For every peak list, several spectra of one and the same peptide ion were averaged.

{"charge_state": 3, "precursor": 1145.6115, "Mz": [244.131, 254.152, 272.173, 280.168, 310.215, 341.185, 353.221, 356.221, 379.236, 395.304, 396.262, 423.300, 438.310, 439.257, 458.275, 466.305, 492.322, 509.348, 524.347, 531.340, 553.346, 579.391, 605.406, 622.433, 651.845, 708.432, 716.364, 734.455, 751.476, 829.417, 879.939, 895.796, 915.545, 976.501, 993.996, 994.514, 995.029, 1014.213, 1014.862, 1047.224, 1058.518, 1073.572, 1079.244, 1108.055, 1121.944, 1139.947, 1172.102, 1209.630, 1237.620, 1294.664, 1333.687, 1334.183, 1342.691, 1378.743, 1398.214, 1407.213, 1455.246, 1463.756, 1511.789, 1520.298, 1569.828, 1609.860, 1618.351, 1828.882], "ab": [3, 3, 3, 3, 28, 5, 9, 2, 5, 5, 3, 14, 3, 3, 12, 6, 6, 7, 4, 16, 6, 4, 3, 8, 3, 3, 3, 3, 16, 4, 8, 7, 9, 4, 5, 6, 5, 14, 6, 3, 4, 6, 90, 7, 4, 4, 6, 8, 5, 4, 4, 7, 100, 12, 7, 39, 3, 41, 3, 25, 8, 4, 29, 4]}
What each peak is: 531.34 is y4; 915.55 is y8; 458.28 is y8(2+); 651.85 is y12(2+); 716.36 is y13(2+); 829.42 is y15(2+); 879.94 is y16(2+); 994.00 is y18(2+); 1058.52 is y19(2+); 1108.06 is y20(2+); 1172.10 is y21(2+); 1237.62 is y22(2+); 1342.69 is y24(2+); 1407.21 is y25(2+); 1463.76 is y26(2+); 1520.30 is y27(2+); 1569.83 is y28(2+); 1618.35 is y29(2+); 1079.24 is y29(3+); 1121.94 is y30(3+); 396.26 is b4; 509.35 is b5; 622.43 is b6; 751.48 is b7; 1333.69 is y24-18(2+); 1334.18 is y24-17(2+); 1398.21 is y25-18(2+); 1455.25 is y26-17(2+); 1511.79 is y27-17(2+); 1609.86 is y29-17(2+); 280.17 is b3-17; 379.24 is b4-17; 492.32 is b5-17; 605.41 is b6-17; 734.46 is b7-17; 1139.95 is prec-17(3+); 310.22 is int PVL; 356.22 is int LLE; 423.30 is int PVLL; 438.31 is int KPVL; 994.51 is y18(2+) M+1; 995.03 is y18(2+) M+2
Best match: AKPVLLEPIMKVEVETPEENTGDVIGDLSRR
Confidence: 0.99
Modified residues: none; Elemental formula: C149H252N40O50S; Theoretical neutral mass: 3433.8127 Da; Bonds covered: 18 of 30; From protein: Elongation factor G (fusA, P0A6M8); Position in protein: 608-638

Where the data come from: Sample source (organism): Escherichia coli. Fragmentation used: HCD.